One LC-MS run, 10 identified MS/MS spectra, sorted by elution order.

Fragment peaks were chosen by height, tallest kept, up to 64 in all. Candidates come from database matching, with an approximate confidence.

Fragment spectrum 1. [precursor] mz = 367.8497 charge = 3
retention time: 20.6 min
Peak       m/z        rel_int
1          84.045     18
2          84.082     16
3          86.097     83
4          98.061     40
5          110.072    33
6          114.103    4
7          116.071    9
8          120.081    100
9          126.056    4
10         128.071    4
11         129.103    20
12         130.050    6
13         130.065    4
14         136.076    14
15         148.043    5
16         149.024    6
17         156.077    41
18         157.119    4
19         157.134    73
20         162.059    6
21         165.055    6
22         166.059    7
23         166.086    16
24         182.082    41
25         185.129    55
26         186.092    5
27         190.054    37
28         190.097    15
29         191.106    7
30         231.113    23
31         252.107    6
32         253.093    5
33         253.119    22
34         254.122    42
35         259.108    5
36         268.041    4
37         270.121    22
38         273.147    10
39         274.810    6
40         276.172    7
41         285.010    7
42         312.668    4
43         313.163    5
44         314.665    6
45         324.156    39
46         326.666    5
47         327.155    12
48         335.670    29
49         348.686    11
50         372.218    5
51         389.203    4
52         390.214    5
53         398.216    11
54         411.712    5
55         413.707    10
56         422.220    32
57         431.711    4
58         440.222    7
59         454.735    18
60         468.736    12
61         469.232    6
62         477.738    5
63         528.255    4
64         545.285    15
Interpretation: [Gln->pyro-Glu]-QFGGRRHGGF - 90%
Labelled peaks: [(166.086, "y1 +F"), (422.220, "y8(2+)"), (259.108, "b2 +[Gln->pyro-Glu]-QF"), (411.712, "b7(2+)"), (440.222, "b8(2+) +G"), (468.736, "b9(2+) +G"), (413.707, "y8-NH3(2+)"), (431.711, "b8-NH3(2+)"), (84.045, "a1"), (231.113, "a2"), (110.072, "imm(H)"), (120.081, "imm(F)")]

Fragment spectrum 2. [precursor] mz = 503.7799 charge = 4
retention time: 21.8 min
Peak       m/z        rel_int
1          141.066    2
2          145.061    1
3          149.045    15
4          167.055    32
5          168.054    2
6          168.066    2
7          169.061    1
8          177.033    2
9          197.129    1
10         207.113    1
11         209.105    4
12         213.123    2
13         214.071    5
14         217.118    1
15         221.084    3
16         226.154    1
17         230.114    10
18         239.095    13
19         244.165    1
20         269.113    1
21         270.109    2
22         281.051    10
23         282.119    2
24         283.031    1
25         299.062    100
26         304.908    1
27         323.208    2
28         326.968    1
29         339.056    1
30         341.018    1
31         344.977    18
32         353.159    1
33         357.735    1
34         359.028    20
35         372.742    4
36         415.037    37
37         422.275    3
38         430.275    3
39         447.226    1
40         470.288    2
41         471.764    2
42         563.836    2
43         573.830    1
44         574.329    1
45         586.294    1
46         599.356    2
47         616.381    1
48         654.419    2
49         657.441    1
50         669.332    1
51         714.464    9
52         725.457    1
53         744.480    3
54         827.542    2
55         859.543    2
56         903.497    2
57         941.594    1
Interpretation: AGSNKGATQAGQNIGAGRKIL - 90%
Labelled peaks: [(657.441, "y6"), (714.464, "y7 +G"), (357.735, "y7(2+)"), (827.542, "y8 +I"), (941.594, "y9 +N"), (563.836, "y11(2+) +GQ"), (599.356, "y12(2+) +A"), (471.764, "y19(4+)"), (586.294, "b7"), (669.332, "b8-H2O")]

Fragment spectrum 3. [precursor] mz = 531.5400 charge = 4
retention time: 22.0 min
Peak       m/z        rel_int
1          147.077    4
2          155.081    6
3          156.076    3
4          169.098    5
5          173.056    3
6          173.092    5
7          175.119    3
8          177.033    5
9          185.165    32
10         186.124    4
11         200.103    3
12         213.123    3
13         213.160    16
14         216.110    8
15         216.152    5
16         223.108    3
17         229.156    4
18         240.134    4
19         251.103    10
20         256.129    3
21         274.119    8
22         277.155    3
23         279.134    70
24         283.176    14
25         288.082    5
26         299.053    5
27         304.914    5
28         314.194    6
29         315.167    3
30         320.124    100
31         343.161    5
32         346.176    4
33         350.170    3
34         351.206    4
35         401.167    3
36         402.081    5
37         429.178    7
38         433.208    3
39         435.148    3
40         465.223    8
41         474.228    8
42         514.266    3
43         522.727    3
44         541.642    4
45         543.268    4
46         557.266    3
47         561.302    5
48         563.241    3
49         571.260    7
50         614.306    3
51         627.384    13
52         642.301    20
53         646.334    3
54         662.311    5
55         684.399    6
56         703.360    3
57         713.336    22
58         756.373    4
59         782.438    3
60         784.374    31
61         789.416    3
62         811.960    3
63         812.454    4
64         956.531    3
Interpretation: ATQAEPASPSVKTEVPGPKTK - 90%
Labelled peaks: [(627.384, "y6"), (314.194, "y6(2+)"), (684.399, "y13(2+)"), (811.960, "y16(2+) +PAS"), (541.642, "y16(3+)"), (173.092, "b2 +AT"), (155.081, "b2-H2O")]

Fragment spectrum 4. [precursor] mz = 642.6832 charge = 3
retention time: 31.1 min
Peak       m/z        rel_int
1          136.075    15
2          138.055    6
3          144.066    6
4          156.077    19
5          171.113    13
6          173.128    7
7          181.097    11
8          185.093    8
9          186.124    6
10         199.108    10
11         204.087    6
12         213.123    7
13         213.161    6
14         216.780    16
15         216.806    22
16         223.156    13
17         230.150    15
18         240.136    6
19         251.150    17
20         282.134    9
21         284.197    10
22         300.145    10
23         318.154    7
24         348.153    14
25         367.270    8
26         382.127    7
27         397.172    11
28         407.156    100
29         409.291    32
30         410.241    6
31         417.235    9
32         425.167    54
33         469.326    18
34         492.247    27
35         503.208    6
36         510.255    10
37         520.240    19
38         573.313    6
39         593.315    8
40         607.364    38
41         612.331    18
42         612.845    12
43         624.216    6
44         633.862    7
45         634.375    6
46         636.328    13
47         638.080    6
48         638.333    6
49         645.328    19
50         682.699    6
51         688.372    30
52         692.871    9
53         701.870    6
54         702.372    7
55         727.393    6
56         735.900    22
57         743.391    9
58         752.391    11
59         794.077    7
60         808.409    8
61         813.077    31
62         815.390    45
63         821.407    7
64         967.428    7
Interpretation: HLYHRNPAGVGSITKIY - 90%
Labelled peaks: [(251.150, "b2 +HL"), (821.407, "b6"), (645.328, "b12(2+)"), (701.870, "b13(2+) +I"), (752.391, "b14(2+) +T"), (636.328, "b12-H2O(2+)"), (692.871, "b13-H2O(2+)"), (743.391, "b14-H2O(2+)"), (223.156, "a2"), (136.075, "imm(Y)"), (702.372, "b13(2+) iso1")]

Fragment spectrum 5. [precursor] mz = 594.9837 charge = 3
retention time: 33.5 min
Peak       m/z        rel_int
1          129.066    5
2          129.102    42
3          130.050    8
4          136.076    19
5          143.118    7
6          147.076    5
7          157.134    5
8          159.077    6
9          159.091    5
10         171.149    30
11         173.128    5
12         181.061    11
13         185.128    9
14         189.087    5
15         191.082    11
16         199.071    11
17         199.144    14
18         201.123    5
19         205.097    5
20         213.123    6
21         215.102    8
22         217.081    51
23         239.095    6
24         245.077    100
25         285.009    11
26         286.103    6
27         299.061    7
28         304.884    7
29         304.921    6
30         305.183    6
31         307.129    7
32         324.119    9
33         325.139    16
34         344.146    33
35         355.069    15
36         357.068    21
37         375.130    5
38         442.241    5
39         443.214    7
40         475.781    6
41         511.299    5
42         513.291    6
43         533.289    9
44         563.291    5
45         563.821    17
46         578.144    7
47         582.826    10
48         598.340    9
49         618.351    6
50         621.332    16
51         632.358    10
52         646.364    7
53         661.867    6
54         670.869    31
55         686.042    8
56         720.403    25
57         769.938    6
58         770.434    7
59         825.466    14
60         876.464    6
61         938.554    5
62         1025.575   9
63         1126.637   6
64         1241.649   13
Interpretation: DEVVVDTSLNIRHKAS - 99%
Labelled peaks: [(305.183, "y3 +KAS"), (442.241, "y4 +H"), (598.340, "y5 +R"), (825.466, "y7 +NI"), (938.554, "y8 +L"), (513.291, "y9(2+) +S"), (1126.637, "y10 +T"), (563.821, "y10(2+)"), (621.332, "y11(2+) +D"), (670.869, "y12(2+) +V"), (720.403, "y13(2+) +V"), (769.938, "y14(2+) +V"), (245.077, "b2 +DE"), (344.146, "b3 +V"), (443.214, "b4 +V"), (159.077, "y2-H2O"), (661.867, "y12-H2O(2+)"), (217.081, "a2"), (171.149, "int(VV-CO)"), (173.128, "int(SL-CO)"), (189.087, "int(TS)"), (199.144, "int(VV)"), (201.123, "int(SL)"), (215.102, "int(VD)"), (770.434, "y14(2+) iso1")]

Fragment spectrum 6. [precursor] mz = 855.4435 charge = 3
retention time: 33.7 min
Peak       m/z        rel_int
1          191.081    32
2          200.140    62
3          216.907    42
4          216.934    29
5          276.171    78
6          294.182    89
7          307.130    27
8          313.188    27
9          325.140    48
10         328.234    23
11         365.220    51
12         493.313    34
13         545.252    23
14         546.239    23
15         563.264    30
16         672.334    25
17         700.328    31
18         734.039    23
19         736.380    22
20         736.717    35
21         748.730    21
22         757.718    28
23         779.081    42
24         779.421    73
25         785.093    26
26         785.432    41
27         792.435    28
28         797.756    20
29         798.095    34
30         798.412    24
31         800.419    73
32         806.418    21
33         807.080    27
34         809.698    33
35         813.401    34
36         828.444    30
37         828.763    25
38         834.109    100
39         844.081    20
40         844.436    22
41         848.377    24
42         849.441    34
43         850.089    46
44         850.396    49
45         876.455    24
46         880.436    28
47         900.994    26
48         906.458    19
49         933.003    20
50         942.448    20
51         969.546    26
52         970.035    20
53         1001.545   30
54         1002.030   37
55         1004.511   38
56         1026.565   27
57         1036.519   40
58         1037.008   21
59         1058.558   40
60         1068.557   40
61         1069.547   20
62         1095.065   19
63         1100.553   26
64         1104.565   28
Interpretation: [Acetyl]-MFKNHLEM[Oxidation]IGRNETPSKKAKF - 90%
Labelled peaks: [(294.182, "y2 +KF"), (365.220, "y3 +A"), (493.313, "y4 +K"), (876.455, "y15(2+)"), (933.003, "y16(2+) +L"), (1001.545, "y17(2+) +H"), (1058.558, "y18(2+) +N"), (797.756, "y20(3+) +FK"), (563.264, "b4"), (700.328, "b5 +H"), (813.401, "b6 +L"), (942.448, "b7 +E"), (545.252, "b8(2+) +M[Oxidation]"), (1036.519, "b17(2+)"), (1100.553, "b18(2+) +K"), (276.171, "y2-H2O"), (546.239, "b4-NH3"), (672.334, "a5"), (834.109, "precursor-CH4SO(3+)"), (849.441, "precursor-H2O(3+)"), (313.188, "int(PSK)"), (328.234, "int(KKA)"), (798.095, "y20(3+) iso1")]

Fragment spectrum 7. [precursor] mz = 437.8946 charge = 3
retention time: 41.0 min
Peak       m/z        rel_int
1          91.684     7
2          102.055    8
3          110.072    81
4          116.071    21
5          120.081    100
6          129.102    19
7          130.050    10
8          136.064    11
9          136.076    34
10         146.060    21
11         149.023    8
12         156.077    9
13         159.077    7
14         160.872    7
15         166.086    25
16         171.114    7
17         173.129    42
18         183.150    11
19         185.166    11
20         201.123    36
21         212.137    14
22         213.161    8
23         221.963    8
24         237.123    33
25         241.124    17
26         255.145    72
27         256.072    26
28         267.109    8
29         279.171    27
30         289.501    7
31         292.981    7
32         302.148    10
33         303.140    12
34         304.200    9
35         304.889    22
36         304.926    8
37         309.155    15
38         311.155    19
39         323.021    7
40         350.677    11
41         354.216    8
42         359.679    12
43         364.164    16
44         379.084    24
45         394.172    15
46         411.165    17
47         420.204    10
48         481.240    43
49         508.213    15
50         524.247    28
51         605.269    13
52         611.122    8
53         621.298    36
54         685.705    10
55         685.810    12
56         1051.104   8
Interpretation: TGDHIPPIPEHV - 99%
Labelled peaks: [(255.145, "y2 +HV"), (481.240, "y4 +PE"), (241.124, "y4(2+)"), (159.077, "b2 +TG"), (411.165, "b4 +DH"), (524.247, "b5 +I"), (621.298, "b6 +P"), (311.155, "b6(2+)"), (359.679, "b7(2+) +P"), (302.148, "b6-H2O(2+)"), (350.677, "b7-H2O(2+)"), (364.164, "int(PEH)"), (102.055, "imm(E)"), (110.072, "imm(H)")]

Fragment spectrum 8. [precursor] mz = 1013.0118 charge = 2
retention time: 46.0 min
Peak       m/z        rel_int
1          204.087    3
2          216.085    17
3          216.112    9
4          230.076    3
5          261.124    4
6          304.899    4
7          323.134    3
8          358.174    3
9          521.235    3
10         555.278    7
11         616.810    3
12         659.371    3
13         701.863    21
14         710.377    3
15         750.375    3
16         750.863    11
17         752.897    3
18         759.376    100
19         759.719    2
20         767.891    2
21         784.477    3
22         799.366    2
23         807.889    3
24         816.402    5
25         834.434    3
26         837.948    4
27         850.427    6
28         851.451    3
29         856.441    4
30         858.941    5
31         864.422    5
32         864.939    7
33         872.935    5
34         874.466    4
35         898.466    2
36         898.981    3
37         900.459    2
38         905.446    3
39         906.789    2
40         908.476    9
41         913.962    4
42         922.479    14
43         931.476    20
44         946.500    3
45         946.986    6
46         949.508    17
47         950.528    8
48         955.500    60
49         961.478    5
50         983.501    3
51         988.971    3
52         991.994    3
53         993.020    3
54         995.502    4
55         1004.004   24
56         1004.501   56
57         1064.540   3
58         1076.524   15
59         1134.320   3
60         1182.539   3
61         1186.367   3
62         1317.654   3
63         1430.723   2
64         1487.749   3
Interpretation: DNKYGLGGRDRGIDNLVY - 99%
Labelled peaks: [(949.508, "y8"), (1064.540, "y9 +D"), (752.897, "y14(2+)"), (834.434, "y15(2+) +Y"), (898.466, "y16(2+) +K"), (955.500, "y17(2+) +N"), (230.076, "b2 +DN"), (358.174, "b3 +K"), (521.235, "b4 +Y"), (961.478, "b9"), (1076.524, "b10 +D"), (616.810, "b11(2+) +R"), (701.863, "b13(2+) +GI"), (759.376, "b14(2+) +D"), (816.402, "b15(2+) +N"), (872.935, "b16(2+) +L"), (922.479, "b17(2+) +V"), (1317.654, "y12-NH3"), (1430.723, "y13-NH3"), (1487.749, "y14-NH3"), (946.500, "y17-H2O(2+)"), (946.986, "y17-NH3(2+)"), (750.375, "b14-H2O(2+)"), (750.863, "b14-NH3(2+)"), (807.889, "b15-NH3(2+)"), (864.422, "b16-NH3(2+)"), (913.962, "b17-NH3(2+)"), (1004.004, "precursor-H2O(2+)"), (1004.501, "precursor-NH3(2+)")]

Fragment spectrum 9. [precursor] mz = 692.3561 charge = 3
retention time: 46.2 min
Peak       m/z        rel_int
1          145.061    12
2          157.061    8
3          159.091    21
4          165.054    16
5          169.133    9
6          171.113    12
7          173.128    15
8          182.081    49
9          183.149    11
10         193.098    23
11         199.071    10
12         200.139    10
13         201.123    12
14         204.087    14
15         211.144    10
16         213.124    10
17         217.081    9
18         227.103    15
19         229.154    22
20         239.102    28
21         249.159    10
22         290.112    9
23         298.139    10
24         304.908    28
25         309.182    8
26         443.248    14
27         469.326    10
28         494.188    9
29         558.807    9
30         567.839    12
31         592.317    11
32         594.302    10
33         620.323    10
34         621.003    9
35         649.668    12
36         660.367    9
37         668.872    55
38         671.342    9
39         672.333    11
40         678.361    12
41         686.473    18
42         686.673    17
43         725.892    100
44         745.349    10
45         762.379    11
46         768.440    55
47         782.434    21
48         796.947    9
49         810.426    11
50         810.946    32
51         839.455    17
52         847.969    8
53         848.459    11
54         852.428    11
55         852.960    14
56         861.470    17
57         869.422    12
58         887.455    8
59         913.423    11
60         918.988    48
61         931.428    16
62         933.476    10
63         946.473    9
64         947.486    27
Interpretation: PRAAQIVRLESDNIGTDGY - 90%
Labelled peaks: [(182.081, "y1 +Y"), (239.102, "y2 +G"), (567.839, "b10(2+)"), (668.872, "b12(2+) +SD"), (725.892, "b13(2+) +N"), (782.434, "b14(2+) +I"), (810.946, "b15(2+) +G"), (861.470, "b16(2+) +T"), (918.988, "b17(2+) +D"), (947.486, "b18(2+) +G"), (494.188, "y5-H2O"), (852.960, "b16-NH3(2+)"), (686.673, "precursor-NH3(3+)"), (171.113, "int(IG)"), (199.071, "int(ES-H2O)"), (217.081, "int(ES)")]

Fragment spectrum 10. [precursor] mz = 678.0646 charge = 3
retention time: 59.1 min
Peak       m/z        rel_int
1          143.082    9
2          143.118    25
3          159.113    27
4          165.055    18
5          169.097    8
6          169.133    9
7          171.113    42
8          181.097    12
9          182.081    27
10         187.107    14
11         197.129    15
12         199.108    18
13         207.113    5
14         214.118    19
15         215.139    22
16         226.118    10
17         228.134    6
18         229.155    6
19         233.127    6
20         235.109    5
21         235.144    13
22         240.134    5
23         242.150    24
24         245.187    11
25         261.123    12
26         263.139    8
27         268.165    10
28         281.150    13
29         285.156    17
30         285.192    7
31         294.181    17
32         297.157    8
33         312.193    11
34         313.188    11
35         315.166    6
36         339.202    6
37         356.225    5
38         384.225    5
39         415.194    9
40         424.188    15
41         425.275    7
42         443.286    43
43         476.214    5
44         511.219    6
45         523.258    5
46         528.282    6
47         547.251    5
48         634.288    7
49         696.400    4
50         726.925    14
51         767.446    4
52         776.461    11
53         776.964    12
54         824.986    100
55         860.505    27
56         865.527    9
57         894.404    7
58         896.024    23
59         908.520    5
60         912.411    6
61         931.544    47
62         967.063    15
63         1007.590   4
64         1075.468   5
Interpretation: VAAAAPVFAARAAPIVAARAAP - 90%
Labelled peaks: [(187.107, "y2 +AP"), (865.527, "y9"), (726.925, "y15(2+)"), (776.461, "y16(2+) +V"), (824.986, "y17(2+) +P"), (860.505, "y18(2+) +A"), (896.024, "y19(2+) +A"), (931.544, "y20(2+) +A"), (967.063, "y21(2+) +A"), (171.113, "b2 +VA"), (242.150, "b3 +A"), (313.188, "b4 +A"), (384.225, "b5 +A"), (169.097, "y2-H2O"), (240.134, "y3-H2O"), (143.118, "a2"), (285.192, "a4"), (143.082, "int(AA)"), (169.133, "int(PV-CO)"), (197.129, "int(PV)"), (214.118, "int(AAA)"), (268.165, "int(APV)"), (285.156, "int(AAAA)"), (339.202, "int(AAPV)"), (776.964, "y16(2+) iso1")]

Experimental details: The material is from Hermetia illucens. The study looks for antimicrobial peptides that black soldier fly larvae make when challenged with the sulfate-reducing bacterium Desulfovibrio vulgaris. Fifth-instar larvae injected with D. vulgaris were compared with untreated control larvae by peptidomics, and upregulated peptides were screened as antimicrobial candidates. Recorded for this sample: material: whole larvae; time: fifth-instar larvae, 24 h after challenge; treatment: untreated control; extract: 8 M urea lysate, ultrafiltration filtrate (peptides). A protease was not used on the sample before the peptides were measured. Precursors were fragmented using HCD; instrument: Q Exactive HF-X.